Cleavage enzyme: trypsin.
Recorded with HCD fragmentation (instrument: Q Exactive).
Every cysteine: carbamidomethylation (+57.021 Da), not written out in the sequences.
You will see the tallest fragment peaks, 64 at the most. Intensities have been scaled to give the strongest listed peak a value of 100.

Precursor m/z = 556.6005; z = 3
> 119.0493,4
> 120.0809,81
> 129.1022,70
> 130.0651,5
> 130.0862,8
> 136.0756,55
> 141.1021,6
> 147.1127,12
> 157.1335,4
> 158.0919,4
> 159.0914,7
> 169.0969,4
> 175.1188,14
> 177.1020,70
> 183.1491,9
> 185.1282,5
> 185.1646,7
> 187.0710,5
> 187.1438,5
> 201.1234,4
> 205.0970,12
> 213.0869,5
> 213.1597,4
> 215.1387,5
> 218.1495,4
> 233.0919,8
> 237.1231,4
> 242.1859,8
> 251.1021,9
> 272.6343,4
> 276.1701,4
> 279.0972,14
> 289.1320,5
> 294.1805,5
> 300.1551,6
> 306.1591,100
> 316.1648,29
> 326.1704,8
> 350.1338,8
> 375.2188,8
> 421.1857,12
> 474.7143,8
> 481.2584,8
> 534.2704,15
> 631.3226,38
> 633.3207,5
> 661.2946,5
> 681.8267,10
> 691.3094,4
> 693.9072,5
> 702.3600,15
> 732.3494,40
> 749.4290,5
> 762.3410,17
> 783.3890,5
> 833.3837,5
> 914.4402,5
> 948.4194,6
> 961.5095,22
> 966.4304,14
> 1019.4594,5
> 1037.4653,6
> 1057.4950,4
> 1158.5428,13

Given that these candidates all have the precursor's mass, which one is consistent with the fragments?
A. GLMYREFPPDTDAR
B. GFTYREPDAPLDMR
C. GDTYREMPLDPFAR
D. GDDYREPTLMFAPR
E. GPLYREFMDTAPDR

Answer: B

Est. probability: 0.99
Fragment ions: imm. F 120.0809, imm. Y 136.0756, AP-CO internal 141.1021, y1-NH3 158.0919, AP internal 169.0969, y1 175.1188, a2 177.1020, DA internal 187.0710, b2 205.0970, PD internal 213.0869, y2-NH3 289.1320, y2 306.1591, y5²⁺ 316.1648, PLD internal 326.1704, y3 421.1857, b8-H2O²⁺ 474.7143, y4 534.2704, y5 631.3226, y6 702.3600, y12²⁺ 732.3494, y8 914.4402, b8-H2O 948.4194, b8 966.4304, b9-H2O 1019.4594, b9 1037.4653